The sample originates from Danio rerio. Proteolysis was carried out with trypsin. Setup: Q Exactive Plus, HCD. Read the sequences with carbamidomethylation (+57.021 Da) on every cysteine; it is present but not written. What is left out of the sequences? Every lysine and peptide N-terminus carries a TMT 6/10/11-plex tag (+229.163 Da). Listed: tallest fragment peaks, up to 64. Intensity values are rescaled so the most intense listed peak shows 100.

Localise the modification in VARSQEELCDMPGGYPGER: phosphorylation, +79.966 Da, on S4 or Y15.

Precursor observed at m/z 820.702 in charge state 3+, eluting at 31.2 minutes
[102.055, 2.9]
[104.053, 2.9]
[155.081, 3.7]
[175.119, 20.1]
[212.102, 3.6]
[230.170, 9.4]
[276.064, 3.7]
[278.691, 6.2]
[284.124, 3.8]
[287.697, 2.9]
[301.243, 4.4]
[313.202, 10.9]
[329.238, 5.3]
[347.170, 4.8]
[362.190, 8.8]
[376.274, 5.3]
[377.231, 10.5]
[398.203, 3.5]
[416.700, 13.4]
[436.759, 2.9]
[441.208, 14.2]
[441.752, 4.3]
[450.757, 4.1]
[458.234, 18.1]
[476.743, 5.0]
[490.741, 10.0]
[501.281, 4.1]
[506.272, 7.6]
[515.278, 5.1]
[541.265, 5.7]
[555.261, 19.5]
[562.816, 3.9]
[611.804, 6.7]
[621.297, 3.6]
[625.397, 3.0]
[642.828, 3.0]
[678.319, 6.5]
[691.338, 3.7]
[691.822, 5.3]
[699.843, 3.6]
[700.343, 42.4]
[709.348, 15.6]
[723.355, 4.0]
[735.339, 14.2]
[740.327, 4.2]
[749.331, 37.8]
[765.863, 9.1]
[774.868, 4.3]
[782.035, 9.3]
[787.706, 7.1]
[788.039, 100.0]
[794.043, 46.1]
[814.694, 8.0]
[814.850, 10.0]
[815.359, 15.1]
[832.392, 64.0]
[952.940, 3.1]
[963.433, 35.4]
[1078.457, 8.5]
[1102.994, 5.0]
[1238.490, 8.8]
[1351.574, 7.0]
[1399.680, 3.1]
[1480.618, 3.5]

For b10++ at 749.331, y8 at 832.392 and y9 at 963.433, S4 gives a match and placement on Y15 gives none. Position of the modification: S4. Written out: VARS[Phospho]QEELCDMPGGYPGER.

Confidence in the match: 99%
Peak identities: y1 at 175.119 | y4 at 458.234 | y5 at 621.297 | y6 at 678.319 | y7 at 735.339 | y8 at 832.392 | y8++ at 416.700 | y9 at 963.433 | y10 at 1078.457 | y11 at 1238.490 | y12 at 1351.574 | y13 at 1480.618 | b1 at 329.238 | b3++ at 278.691 | b4++ at 362.190 | b6++ at 490.741 | b7++ at 555.261 | b8++ at 611.804 | b9++ at 691.822 | b10++ at 749.331 | b11++ at 814.850 | y4-NH3 at 441.208 | y8-NH3 at 815.359 | b4-H3PO4 at 625.397 | b4-H3PO4++ at 313.202 | b5-H3PO4++ at 377.231 | b6-H3PO4++ at 441.752 | b7-H3PO4++ at 506.272 | b8-H3PO4++ at 562.816 | b9-H3PO4++ at 642.828 | b10-H3PO4 at 1399.680 | b10-H3PO4++ at 700.343 | b10-H2O++ at 740.327 | b11-H3PO4++ at 765.863 | b15-H3PO4++ at 952.940 | a1 at 301.243 | parent-H3PO4+++ at 788.039 | parent-H2O+++ at 814.694 | internal PG at 155.081 | internal PGG at 212.102 | internal CD at 276.064 | internal PGE at 284.124 | imm E at 102.055 | imm M at 104.053 | intact tag at 230.170